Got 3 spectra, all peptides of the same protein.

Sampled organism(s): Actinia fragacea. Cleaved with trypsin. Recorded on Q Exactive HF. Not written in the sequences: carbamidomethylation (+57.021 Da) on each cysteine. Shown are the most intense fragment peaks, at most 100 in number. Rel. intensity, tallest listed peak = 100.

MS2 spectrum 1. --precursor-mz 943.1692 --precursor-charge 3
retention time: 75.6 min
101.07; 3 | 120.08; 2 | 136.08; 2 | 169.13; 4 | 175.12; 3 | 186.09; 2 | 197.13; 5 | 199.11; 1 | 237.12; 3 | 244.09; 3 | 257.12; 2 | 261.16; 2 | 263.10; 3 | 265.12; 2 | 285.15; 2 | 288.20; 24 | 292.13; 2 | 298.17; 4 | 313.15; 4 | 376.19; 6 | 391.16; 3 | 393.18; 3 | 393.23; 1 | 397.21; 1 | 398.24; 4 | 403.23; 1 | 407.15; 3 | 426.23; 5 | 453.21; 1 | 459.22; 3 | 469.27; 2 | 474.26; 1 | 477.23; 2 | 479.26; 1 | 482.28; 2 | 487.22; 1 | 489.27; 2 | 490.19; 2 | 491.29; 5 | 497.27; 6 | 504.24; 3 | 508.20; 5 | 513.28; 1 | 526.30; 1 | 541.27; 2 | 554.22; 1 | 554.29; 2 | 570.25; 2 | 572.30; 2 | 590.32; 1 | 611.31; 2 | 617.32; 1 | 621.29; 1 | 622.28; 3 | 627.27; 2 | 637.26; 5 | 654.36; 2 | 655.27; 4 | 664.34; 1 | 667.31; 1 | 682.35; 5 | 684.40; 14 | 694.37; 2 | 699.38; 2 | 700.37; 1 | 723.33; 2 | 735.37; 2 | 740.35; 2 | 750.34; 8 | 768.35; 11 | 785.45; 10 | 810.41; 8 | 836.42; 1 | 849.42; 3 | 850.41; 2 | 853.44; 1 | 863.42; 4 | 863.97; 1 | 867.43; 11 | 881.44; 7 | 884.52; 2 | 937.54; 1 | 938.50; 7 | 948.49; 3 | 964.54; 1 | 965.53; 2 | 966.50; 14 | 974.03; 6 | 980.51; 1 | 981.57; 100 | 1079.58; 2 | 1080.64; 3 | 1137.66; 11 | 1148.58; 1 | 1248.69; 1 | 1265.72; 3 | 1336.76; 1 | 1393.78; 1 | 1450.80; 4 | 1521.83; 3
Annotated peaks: 175.12 (y1), 288.20 (y2), 403.23 (y3), 474.26 (y4), 684.40 (y6), 785.45 (y7), 393.23 (y7^2+), 884.52 (y8), 981.57 (y9), 491.29 (y9^2+), 1080.64 (y10), 1137.66 (y11), 1265.72 (y12), 1336.76 (y13), 1393.78 (y14), 1450.80 (y15), 1521.83 (y16), 974.03 (y21^2+), 265.12 (b2), 393.18 (b3), 508.20 (b4), 655.27 (b5), 768.35 (b6), 881.44 (b7), 964.54 (y9-NH3), 482.28 (y9-H2O^2+), 1248.69 (y12-NH3), 965.53 (y21-NH3^2+), 490.19 (b4-H2O), 637.26 (b5-H2O), 750.34 (b6-H2O), 863.42 (b7-H2O), 237.12 (a2), 627.27 (a5), 740.35 (a6), 853.44 (a7), 169.13 (int(VP-CO)), 186.09 (int(QG)), 197.13 (int(VP)), 199.11 (int(PT)), 244.09 (int(QD)), 257.12 (int(GAQ)), 261.16 (int(FL)), 263.10 (int(DF)), 285.15 (int(QGV)), 292.13 (int(YQ)), 298.17 (int(PVT)), 313.15 (int(PTGG)), 376.19 (int(DFL)), 391.16 (int(QDF)), 397.21 (int(PIAD)), 407.15 (int(YQD)), 426.23 (int(PTGGI)), 489.27 (int(DFLI)), 497.27 (int(PTGGIA)), 504.24 (int(QDFL)), 554.22 (int(YQDF)), 101.07 (imm Q), 120.08 (imm F), 136.08 (imm Y)
Hits:
* TYQDFLIPTGGIAGGAQGVPVTPIADIR (prob. 99%)

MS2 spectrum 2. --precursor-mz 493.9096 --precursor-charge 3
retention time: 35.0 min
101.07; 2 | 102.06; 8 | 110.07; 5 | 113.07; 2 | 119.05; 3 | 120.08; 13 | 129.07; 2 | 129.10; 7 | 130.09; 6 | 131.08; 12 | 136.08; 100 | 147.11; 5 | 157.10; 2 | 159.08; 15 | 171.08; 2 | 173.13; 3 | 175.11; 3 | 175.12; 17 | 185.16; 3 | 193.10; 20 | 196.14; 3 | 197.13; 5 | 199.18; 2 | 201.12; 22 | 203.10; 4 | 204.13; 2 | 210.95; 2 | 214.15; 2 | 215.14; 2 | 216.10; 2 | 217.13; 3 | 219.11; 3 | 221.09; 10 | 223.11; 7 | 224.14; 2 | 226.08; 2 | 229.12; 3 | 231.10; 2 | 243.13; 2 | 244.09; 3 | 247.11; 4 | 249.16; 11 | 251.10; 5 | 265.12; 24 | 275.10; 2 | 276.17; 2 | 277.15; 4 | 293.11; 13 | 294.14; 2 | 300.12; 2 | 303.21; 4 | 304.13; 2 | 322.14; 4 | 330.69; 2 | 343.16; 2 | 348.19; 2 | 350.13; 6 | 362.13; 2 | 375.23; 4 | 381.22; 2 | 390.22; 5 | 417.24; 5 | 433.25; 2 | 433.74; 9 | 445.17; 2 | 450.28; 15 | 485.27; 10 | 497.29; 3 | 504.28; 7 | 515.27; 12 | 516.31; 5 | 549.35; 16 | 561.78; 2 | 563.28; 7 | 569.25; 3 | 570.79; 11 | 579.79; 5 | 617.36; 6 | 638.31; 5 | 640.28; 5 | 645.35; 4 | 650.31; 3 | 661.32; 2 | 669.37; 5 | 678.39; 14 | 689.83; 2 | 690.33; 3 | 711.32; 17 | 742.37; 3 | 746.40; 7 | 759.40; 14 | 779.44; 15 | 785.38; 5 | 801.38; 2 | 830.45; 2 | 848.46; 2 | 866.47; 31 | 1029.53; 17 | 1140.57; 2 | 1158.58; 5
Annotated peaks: 175.12 (y1), 303.21 (y2), 450.28 (y3), 549.35 (y4), 678.39 (y5), 779.44 (y6), 390.22 (y6^2+), 866.47 (y7), 433.74 (y7^2+), 1029.53 (y8), 515.27 (y8^2+), 1158.58 (y9), 579.79 (y9^2+), 661.32 (y10^2+), 689.83 (y11^2+), 159.08 (b2), 322.14 (b3), 433.25 (y3-NH3), 217.13 (y3-NH3^2+), 330.69 (y5-H2O^2+), 381.22 (y6-H2O^2+), 848.46 (y7-H2O), 1140.57 (y9-H2O), 570.79 (y9-H2O^2+), 304.13 (b3-H2O), 131.08 (a2), 294.14 (a3), 193.10 (int(GY-CO)), 201.12 (int(EV-CO)), 203.10 (int(TE-CO)), 221.09 (int(GY)), 223.11 (int(YS-CO)), 229.12 (int(EV)), 231.10 (int(TE)), 251.10 (int(YS)), 265.12 (int(YE-CO)), 275.10 (int(YE-H2O)), 276.17 (int(FK)), 293.11 (int(YE)), 350.13 (int(GYE)), 102.06 (imm E), 120.08 (imm F), 136.08 (imm Y), 690.33 (y11^2+ M+1)
Hits:
* TGYEYSTEVFKR (prob. 99%)

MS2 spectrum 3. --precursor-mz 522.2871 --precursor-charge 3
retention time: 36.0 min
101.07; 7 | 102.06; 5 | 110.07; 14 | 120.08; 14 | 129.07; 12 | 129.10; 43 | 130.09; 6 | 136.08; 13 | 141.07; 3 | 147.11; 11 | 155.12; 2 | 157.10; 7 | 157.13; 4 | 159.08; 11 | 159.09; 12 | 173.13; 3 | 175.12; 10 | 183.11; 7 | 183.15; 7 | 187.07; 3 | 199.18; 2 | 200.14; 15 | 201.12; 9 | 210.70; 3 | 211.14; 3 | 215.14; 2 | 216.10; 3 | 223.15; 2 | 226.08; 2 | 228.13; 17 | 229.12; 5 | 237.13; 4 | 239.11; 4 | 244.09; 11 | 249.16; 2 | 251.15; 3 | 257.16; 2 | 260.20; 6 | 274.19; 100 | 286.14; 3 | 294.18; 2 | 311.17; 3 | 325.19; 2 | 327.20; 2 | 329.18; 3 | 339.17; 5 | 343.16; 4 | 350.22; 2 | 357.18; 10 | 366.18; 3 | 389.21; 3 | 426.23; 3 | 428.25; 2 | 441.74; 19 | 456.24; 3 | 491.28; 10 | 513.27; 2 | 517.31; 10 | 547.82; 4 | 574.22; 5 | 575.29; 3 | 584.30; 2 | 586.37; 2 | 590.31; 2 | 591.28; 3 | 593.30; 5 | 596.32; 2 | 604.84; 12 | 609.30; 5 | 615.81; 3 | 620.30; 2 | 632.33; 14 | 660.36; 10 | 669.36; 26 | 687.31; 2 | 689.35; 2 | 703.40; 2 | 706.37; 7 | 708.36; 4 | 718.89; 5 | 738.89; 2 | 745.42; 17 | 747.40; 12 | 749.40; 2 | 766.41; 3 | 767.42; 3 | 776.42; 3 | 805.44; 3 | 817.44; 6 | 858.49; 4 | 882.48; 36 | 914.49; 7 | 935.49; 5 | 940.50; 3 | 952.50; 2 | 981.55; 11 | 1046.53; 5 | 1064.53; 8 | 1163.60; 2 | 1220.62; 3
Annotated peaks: 175.12 (y1), 274.19 (y2), 389.21 (y3), 517.31 (y4), 632.33 (y5), 745.42 (y6), 882.48 (y7), 441.74 (y7^2+), 981.55 (y8), 491.28 (y8^2+), 547.82 (y9^2+), 604.84 (y10^2+), 669.36 (y11^2+), 718.89 (y12^2+), 747.40 (y13^2+), 129.07 (b2), 228.13 (b3), 357.18 (b4), 584.30 (b6), 257.16 (y2-NH3), 596.32 (y10-NH3^2+), 660.36 (y11-H2O^2+), 738.89 (y13-NH3^2+), 339.17 (b4-H2O), 101.07 (a2), 200.14 (a3), 329.18 (a4), 129.10 (int(GV-CO)), 157.10 (int(GV)), 201.12 (int(VE-CO)), 216.10 (int(EN-CO)), 223.15 (int(HI-CO)), 226.08 (int(EN-H2O)), 229.12 (int(VE)), 237.13 (int(VH)), 244.09 (int(EN)), 251.15 (int(HI)), 286.14 (int(GVE)), 327.20 (int(NLV)), 343.16 (int(VEN)), 350.22 (int(LVH)), 366.18 (int(HID)), 456.24 (int(VENL)), 102.06 (imm E), 110.07 (imm H)
Hits:
* AGVENLVHIDKDVR (prob. 99%)

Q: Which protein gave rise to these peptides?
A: Alpha-adducin-like (LOC116291292, A0A6P8HNR1, Actinia tenebrosa).

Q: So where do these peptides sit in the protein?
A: TYQDFLIPTGGIAGGAQGVPVTPIADIR (87-114), AGVENLVHIDKDVR (319-332), TGYEYSTEVFKR (371-382).

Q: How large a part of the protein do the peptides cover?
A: 54 of 592 residues covered (9%).